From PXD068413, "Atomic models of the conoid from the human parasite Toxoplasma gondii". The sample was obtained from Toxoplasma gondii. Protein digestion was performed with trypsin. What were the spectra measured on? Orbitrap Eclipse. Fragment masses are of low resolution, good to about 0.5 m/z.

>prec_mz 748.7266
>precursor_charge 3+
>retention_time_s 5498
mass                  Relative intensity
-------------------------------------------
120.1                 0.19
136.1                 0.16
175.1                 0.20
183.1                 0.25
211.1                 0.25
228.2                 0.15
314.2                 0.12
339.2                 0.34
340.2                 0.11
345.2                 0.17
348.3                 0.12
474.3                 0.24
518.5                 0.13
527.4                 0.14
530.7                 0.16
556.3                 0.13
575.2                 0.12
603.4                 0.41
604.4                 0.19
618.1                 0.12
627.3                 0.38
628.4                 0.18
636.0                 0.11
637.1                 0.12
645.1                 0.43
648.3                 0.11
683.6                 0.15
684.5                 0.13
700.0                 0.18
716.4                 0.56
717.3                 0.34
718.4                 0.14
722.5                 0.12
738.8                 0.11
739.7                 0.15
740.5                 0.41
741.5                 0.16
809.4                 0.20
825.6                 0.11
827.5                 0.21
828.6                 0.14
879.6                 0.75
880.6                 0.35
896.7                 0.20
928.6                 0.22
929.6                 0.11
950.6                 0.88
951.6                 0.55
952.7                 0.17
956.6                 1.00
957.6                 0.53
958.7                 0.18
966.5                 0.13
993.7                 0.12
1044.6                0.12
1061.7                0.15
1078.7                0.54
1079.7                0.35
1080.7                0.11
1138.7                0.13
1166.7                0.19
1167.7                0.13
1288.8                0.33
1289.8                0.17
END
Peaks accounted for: 175.1 is y1 +R, 345.2 is y3 +AV, 474.3 is y4 +E, 603.4 is y5 +E, 716.4 is y6 +L, 879.6 is y7 +Y, 1078.7 is y9 +QA, 1288.8 is y11 +PL, 645.1 is y11^2+, 556.3 is b5, 627.3 is b6 +A, 314.2 is b6^2+, 740.5 is b7 +L, 827.5 is b8 +S, 956.6 is b9 +E, 527.4 is b10^2+ +P, 1166.7 is b11 +L, 648.3 is b12^2+ +Q, 683.6 is b13^2+ +A, 636.0 is y11-H2O^2+, 722.5 is b7-H2O, 518.5 is b10-H2O^2+, 928.6 is a9, 809.4 is y14^2+ or b8-H2O, 950.6 is y8 or b17^2+, 136.1 is Imm-Y, 604.4 is y5 iso1, 628.4 is b6 iso1, 717.3 is y6 iso1, 741.5 is b7 iso1, 828.6 is b8 iso1, 880.6 is y7 iso1, 957.6 is b9 iso1, 1079.7 is y9 iso1, 1167.7 is b11 iso1, 1289.8 is y11 iso1
Sequence: GRDLNALSEPLQAYLEEAVR (almost certain)
Monoisotopic mass: 2243.1546 Da | Precursor error: +1.5 ppm | Cleavages seen: 14 of 19 | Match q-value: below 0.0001 | Source protein: Uncharacterized protein (TGME49_273640, S8F596) | Position in protein: 520-539 | Organism: Toxoplasma gondii | Neutral mass: 2243.158 Da